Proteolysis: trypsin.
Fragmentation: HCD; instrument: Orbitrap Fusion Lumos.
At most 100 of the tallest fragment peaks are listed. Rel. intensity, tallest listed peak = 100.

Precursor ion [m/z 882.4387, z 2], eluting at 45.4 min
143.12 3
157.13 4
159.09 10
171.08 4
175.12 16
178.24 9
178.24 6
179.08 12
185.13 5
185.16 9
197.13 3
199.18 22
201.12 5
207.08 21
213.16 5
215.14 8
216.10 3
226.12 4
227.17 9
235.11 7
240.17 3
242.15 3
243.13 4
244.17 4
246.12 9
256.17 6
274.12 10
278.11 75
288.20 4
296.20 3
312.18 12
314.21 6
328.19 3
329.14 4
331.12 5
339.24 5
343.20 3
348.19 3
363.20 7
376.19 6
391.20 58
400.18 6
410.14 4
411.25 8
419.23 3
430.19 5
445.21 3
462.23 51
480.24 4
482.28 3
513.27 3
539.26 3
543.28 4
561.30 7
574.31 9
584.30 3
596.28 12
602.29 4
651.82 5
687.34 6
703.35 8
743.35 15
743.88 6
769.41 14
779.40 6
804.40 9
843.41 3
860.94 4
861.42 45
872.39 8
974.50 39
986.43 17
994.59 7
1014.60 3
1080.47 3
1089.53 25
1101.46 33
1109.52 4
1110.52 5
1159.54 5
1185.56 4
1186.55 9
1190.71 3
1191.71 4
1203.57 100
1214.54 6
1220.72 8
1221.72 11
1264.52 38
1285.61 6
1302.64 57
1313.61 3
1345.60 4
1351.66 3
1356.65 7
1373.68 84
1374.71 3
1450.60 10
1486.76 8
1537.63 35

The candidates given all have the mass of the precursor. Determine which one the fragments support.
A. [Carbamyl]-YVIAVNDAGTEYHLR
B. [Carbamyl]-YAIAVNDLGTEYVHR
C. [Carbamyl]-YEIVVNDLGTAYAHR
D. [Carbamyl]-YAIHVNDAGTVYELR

Option B.

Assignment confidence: very likely, 90%
Matched peaks:
157.13,int(AI-CO)
175.12,y1
179.08,a1
185.13,int(AI)
207.08,b1
256.17,int(AIA)
278.11,b2
312.18,y2
329.14,int(VND)
363.20,a3
391.20,b3
400.18,int(AVND)
411.25,y3
462.23,b4
561.30,b5
574.31,y4
602.29,y10++
651.82,y11++
687.34,y12++
703.35,y5
743.88,y13++
779.40,y14++
804.40,y6
843.41,y7-H2O
861.42,y7
974.50,y8
1089.53,y9
1185.56,y10-H2O
1186.55,y10-NH3
1203.57,y10
1285.61,y11-NH3
1302.64,y11
1356.65,y12-NH3
1373.68,y12
1486.76,y13